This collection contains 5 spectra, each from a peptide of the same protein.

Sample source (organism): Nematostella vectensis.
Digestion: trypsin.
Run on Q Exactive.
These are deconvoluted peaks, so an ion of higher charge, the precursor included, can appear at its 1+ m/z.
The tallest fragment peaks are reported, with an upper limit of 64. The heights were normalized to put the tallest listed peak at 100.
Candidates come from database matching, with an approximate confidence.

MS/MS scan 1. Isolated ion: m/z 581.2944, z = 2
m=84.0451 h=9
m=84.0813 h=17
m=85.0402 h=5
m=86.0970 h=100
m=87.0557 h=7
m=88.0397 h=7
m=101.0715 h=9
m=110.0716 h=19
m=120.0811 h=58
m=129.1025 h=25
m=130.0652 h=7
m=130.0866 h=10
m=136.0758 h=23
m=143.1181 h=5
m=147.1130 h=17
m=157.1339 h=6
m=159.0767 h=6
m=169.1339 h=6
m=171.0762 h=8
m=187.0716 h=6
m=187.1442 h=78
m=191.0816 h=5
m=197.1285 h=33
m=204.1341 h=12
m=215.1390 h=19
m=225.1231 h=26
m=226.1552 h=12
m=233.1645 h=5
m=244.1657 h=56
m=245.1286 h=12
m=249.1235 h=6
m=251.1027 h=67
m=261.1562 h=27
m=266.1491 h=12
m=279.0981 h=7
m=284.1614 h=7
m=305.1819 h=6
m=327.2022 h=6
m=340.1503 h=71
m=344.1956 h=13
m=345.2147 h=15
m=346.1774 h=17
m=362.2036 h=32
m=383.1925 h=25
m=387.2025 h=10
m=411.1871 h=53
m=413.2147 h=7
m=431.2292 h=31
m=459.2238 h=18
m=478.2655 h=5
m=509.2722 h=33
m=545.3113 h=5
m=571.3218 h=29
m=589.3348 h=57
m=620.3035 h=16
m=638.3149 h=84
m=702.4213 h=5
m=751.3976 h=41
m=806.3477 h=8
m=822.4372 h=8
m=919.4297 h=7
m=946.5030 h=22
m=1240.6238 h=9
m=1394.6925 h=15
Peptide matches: {"[-17.0265]-QIDAIEFTGGK": "99%"}
Labelled peaks:
86.0970  imm. L/I
638.3149  y6
340.1503  b3
120.0811  imm. F
411.1871  b4
751.3976  y7
197.1285  a2
509.2722  y5
362.2036  y4
261.1562  y3
225.1231  b2
383.1925  a4
129.1025  y1-H2O
147.1130  y1
84.0813  imm. K-NH3
620.3035  y6-H2O
344.1956  y4-H2O
204.1341  y2
130.0866  y1-NH3
101.0715  imm. Q
84.0451  a1
822.4372  y8
88.0397  imm. D
159.0767  int TG
249.1235  int FT
187.0716  int DA

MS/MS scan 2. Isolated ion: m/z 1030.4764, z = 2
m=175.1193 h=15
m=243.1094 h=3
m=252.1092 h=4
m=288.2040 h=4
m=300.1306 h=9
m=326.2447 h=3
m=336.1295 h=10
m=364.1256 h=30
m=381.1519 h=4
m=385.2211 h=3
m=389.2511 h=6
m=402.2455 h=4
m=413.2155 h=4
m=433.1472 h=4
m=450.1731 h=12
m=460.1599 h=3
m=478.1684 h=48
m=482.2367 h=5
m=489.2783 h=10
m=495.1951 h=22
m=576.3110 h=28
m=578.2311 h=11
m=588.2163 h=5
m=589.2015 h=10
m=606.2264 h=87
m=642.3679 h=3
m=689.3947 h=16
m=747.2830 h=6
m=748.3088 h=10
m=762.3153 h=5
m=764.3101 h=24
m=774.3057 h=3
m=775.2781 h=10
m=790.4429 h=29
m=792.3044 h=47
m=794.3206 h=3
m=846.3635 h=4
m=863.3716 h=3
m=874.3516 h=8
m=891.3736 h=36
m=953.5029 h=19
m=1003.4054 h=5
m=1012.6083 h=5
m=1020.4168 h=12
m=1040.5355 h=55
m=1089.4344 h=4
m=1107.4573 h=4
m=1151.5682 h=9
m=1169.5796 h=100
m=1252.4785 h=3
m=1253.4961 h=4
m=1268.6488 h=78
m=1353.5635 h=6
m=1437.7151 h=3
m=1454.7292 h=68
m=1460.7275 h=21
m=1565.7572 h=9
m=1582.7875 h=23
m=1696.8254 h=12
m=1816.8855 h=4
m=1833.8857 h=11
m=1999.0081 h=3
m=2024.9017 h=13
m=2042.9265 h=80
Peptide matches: {"[-17.0265]-QDHNQWVESYTLSSNLR": "99%"}
Labelled peaks:
1169.5796  y10
606.2264  b5
1268.6488  y11
1454.7292  y12
1040.5355  y9
478.1684  b4
792.3044  b6
891.3736  b7
364.1256  b3
790.4429  y7
576.3110  y5
764.3101  a6
1582.7875  y13
495.1951  int DHNQ
953.5029  y8
689.3947  y6
175.1193  y1
1020.4168  b8
450.1731  a4
1696.8254  y14
1833.8857  y15
578.2311  a5
489.2783  y4
336.1295  a3
775.2781  b6-NH3
589.2015  b5-NH3
1565.7572  y13-NH3
1151.5682  y10-H2O
874.3516  b7-NH3
588.2163  b5-H2O
402.2455  y3
1107.4573  b9
1089.4344  b9-H2O
252.1092  int HN
288.2040  y2
1253.4961  b10-NH3
385.2211  y3-NH3
243.1094  int NQ
460.1599  b4-H2O

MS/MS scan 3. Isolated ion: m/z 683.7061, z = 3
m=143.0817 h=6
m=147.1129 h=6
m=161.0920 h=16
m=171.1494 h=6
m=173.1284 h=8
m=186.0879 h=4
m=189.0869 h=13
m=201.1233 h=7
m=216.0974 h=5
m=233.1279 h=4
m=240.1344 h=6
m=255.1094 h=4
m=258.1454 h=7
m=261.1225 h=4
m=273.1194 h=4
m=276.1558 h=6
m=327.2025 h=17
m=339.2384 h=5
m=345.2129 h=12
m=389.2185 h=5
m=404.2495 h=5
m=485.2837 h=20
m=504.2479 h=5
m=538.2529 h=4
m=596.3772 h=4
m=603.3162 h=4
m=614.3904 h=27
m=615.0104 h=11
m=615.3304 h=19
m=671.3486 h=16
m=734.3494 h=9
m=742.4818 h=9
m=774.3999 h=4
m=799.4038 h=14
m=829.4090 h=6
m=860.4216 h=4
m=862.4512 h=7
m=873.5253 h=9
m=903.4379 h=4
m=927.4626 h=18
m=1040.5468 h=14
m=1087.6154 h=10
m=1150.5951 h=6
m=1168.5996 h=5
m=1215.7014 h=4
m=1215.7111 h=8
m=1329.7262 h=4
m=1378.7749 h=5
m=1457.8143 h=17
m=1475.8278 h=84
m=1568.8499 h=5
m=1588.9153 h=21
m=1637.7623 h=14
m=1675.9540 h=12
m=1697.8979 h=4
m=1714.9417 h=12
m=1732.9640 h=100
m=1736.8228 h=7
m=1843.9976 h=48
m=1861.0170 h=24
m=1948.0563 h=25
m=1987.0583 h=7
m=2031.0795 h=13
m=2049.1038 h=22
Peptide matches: {"TSQGSLPYKDVMKPLKEK": "99%"}
Labelled peaks:
1732.9640  y15
1475.8278  y12
1843.9976  y16-NH3
614.3904  y5
1948.0563  y17
1861.0170  y16
2049.1038  prec
1588.9153  y13
1457.8143  y12-H2O
161.0920  a2
189.0869  b2
1675.9540  y14
1714.9417  y15-H2O
1087.6154  y9
873.5253  y7
742.4818  y6
734.3494  int PYKDVM
173.1284  int SL-CO
1215.7111  y10
201.1233  int SL
258.1454  y2-H2O
147.1129  y1
276.1558  y2
389.2185  int PYK
1378.7749  y11
339.2384  int KPL
216.0974  int SQ
504.2479  int PYKD
404.2495  y3
233.1279  int PY-CO
603.3162  int PYKDV
596.3772  y5-H2O
273.1194  int SQG
261.1225  int PY
255.1094  int SQG-H2O
186.0879  int QG

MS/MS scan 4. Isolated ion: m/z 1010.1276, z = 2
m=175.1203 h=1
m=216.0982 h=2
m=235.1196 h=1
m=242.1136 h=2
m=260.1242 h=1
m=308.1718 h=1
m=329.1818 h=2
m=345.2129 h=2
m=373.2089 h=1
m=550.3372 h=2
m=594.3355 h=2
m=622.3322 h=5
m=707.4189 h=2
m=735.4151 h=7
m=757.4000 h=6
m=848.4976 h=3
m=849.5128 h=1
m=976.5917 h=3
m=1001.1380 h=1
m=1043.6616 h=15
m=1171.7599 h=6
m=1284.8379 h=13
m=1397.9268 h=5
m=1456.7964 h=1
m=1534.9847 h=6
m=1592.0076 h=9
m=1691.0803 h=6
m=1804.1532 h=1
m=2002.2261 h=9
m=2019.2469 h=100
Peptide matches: {"NTIVGHILKPTIFALLLR": "99%"}
Labelled peaks:
2019.2469  prec
1043.6616  y9
1284.8379  y11
1592.0076  y14
735.4151  b7
1171.7599  y10
1534.9847  y13
1691.0803  y15
622.3322  b6
1397.9268  y12
848.4976  b8
976.5917  b9
594.3355  a6
329.1818  b3
216.0982  b2
707.4189  a7
175.1203  y1
308.1718  int GHI
1804.1532  y16

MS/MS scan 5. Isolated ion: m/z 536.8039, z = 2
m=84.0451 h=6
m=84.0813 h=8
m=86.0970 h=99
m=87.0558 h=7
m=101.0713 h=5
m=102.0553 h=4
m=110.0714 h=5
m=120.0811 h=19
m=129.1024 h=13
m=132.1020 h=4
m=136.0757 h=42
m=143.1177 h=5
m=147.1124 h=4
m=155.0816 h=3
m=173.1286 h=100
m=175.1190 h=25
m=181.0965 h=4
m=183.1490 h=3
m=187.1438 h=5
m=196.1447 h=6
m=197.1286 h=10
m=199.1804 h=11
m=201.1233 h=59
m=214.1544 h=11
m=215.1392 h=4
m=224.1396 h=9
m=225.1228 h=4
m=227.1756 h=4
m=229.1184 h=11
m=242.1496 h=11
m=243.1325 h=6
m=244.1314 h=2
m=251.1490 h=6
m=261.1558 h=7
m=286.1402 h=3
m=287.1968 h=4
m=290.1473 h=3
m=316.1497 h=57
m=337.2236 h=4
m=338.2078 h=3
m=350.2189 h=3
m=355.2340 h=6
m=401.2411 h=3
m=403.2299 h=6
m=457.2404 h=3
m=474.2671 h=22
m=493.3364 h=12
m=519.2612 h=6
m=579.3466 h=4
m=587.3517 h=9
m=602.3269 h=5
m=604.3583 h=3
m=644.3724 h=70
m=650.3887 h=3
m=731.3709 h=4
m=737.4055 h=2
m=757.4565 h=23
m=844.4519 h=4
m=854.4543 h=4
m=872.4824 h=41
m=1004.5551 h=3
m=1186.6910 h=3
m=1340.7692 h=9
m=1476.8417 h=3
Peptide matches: {"SLDIGIALDR": "99%"}
Labelled peaks:
173.1286  a2
86.0970  imm. L/I
644.3724  y6
201.1233  b2
316.1497  b3
872.4824  y8
175.1190  y1
757.4565  y7
474.2671  y4
229.1184  int LD
242.1496  int GIA
587.3517  y5
355.2340  int IGIA
403.2299  y3
290.1473  y2
286.1402  int DIG
457.2404  y4-NH3

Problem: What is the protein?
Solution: Uncharacterized protein (NEMVEDRAFT_v1g247592, A7SV43).

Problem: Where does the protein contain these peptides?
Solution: QDHNQWVESYTLSSNLR (727-743), NTIVGHILKPTIFALLLR (764-781), SLDIGIALDR (1134-1143), QIDAIEFTGGK (1202-1212), TSQGSLPYKDVMKPLKEK (1249-1266).

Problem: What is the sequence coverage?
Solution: 74 of 1323 amino acid residues (6%).